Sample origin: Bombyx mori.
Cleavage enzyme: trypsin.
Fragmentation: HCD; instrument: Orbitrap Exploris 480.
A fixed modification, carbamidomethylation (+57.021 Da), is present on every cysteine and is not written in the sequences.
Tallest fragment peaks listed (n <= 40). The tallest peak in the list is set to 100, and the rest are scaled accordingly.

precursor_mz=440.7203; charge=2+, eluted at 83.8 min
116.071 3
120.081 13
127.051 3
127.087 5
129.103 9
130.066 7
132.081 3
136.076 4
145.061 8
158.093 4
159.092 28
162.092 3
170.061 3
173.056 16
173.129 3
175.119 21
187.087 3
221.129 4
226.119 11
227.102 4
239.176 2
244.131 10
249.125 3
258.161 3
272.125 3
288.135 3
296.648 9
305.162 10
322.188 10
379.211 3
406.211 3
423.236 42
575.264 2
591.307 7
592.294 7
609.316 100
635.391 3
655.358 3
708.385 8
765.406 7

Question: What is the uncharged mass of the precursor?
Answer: Computed: 879.426 Da. Method: (m/z − 1.00728) × 2.

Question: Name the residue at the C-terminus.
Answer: R, arginine.

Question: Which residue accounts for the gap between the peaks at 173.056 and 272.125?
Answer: Measured gap 99.069 versus residue mass 99.068: a match to valine (V).

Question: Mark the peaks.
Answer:
* 175.119 = y1+
* 322.188 = y2+
* 423.236 = y3+
* 609.316 = y4+
* 305.162 = y4++
* 708.385 = y5+
* 765.406 = y6+
* 173.056 = b2+
* 272.125 = b3+
* 158.093 = y1-NH3+
* 406.211 = y3-NH3+
* 591.307 = y4-H2O+
* 592.294 = y4-NH3+
* 296.648 = y4-NH3++
* 145.061 = a2+
* 244.131 = a3+
* 221.129 = internal TF-CO
* 249.125 = internal TF
* 288.135 = internal WT
* 120.081 = imm. F
* 159.092 = imm. W

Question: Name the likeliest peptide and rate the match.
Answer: N[Deamidated]GVWTFR - near certain, 99%

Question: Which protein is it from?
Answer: Beta-1,3-glucan recognition protein 3 (bGRP3, B5BSX8), residues 78 to 84; number of other genes with the same peptide: 1.